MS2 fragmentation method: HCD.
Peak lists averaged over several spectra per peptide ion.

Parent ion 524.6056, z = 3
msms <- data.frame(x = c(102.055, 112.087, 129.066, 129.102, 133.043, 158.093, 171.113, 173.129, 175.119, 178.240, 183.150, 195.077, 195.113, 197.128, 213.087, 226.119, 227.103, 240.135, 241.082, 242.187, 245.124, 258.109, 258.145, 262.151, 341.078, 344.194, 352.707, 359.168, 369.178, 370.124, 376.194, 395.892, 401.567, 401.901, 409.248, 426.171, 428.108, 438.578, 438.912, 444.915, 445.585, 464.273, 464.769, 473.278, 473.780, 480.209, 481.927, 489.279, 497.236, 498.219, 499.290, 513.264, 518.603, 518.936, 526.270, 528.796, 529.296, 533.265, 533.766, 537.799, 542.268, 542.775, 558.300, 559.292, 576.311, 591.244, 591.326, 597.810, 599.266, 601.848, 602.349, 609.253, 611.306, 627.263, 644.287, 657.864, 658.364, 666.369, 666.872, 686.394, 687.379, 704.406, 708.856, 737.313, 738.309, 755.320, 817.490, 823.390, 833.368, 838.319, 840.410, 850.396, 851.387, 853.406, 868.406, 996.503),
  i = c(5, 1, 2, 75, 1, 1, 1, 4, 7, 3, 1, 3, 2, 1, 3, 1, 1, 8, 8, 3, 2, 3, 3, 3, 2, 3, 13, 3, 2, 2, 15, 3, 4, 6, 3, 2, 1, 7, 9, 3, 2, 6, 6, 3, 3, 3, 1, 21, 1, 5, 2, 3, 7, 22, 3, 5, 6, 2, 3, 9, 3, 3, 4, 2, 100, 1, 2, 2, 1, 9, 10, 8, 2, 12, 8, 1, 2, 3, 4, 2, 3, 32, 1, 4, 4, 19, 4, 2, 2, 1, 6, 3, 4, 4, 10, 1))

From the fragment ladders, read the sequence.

In neutral form, the 3+ precursor at m/z 524.6056 has a mass of 1570.795 Da.

Series: y; read from: C-terminus; start: water plus a proton (19.018):
y1 175.119: +156.101 = R
y2 262.151: +87.032 = S
y3 376.194: +114.043 = N
y4 489.279: +113.085 = L/I
y5 576.311: +87.032 = S
y6 704.406: +128.095 = K
y7 817.490: +113.084 = L/I
The last y ion falls 754.31 short of MH+, which corresponds to a stretch that the mass alone does not identify

b series from the N-terminal end, starting value H+ (1.007):
b2 241.082: +240.075 = a mass that would fit C + H
b3 370.124: +129.042 = E
b4 498.219: +128.095 = K
b5 627.263: +129.044 = E
b6 755.320: +128.057 = Q
b7 868.406: +113.086 = L/I
b8 996.503: +128.097 = K

From these steps alone: [gap 240.075]EKEQLKSLNSR. L stands for leucine or isoleucine, which have the same mass.

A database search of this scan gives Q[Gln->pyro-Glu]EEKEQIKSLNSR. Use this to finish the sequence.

The gap of 240.075 is Q[Gln->pyro-Glu]E, calculated 240.075.
Calculated mass 1570.795 Da; observed 1570.795 Da.

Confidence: confident, 99%
Interpreted peaks:
102.055 immonium E
112.087 immonium R-NH3
158.093 y1-NH3
175.119 y1
213.087 a2
240.135 int. EK-H2O
241.082 b2
242.187 int. IK
245.124 y2-NH3
258.109 int. EQ
258.145 int. EK
262.151 y2
344.194 y6-NH3^2
352.707 y6^2
359.168 y3-NH3
370.124 b3
376.194 y3
401.567 y10^3
409.248 y7^2
464.273 y8-H2O^2
464.769 y8-NH3^2
473.278 y8^2
473.780 y8^2 13C
480.209 b4-H2O
489.279 y4
498.219 b4
499.290 int. KEQI
518.603 prec-H2O^3
518.936 prec-NH3^3
528.796 y9-H2O^2
529.296 y9-H2O^2 13C
533.265 b9-H2O^2
533.766 b9-H2O^2 13C
537.799 y9^2
542.268 b9^2
542.775 b9^2 13C
558.300 y5-H2O
576.311 y5
599.266 a5
601.848 y10^2
602.349 y10^2 13C
609.253 b5-H2O
627.263 b5
666.369 y11^2
666.872 y11^2 13C
686.394 y6-H2O
687.379 y6-NH3
704.406 y6
737.313 b6-H2O
755.320 b6
817.490 y7
840.410 a7
850.396 b7-H2O
851.387 b7-NH3
868.406 b7
996.503 b8